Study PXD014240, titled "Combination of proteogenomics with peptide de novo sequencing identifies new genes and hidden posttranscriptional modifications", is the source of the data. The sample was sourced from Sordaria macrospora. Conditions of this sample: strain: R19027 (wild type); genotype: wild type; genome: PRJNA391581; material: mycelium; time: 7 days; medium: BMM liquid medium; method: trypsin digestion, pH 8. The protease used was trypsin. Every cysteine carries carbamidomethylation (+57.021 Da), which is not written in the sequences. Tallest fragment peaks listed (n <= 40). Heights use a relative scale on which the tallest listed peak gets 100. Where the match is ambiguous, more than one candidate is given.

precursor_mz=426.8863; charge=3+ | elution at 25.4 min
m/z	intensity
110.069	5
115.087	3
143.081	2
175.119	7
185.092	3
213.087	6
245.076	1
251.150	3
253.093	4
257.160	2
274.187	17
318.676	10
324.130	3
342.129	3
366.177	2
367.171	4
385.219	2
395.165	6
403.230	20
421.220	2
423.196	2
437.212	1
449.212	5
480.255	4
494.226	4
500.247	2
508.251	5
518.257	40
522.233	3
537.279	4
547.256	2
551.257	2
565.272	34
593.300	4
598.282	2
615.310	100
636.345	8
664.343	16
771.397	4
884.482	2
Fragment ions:
y1 +R	175.119
y2 +V	274.187
y3 +E	403.230
y4 +D	518.257
y5 +P	615.310
y7 +GV	771.397
y8 +L	884.482
b2 +AA	143.081
b4 +DH	395.165
b5 +L	508.251
b6 +G	565.272
b7 +V	664.343
y2-NH3	257.160
y3-H2O	385.219
y4-H2O	500.247
y5-NH3	598.282
b6-H2O	547.256
b10-H2O 2+	494.226
a2	115.087
a4	367.171
a5	480.255
a6	537.279
a7	636.345
internal PD-CO	185.092
internal PD	213.087
internal DE	245.076
internal HL	251.150
internal DH	253.093
internal ADH	324.130
internal PDE	342.129
internal DHL	366.177
internal DHLG	423.196
internal ADHL	437.212
imm. H	110.069
Candidate: AADHLGVPDEVR
Probability correct: 99%
Theoretical neutral mass: 1277.6364 Da
Precursor error: +0.5 ppm
Share of listed intensity explained: 93%
Protein match: Cyclin-like domain-containing protein (SMACR_03142, A0A8S8ZWI9)
Protein's organism: Sordaria macrospora
Residues whose order the peaks leave open: D3-H4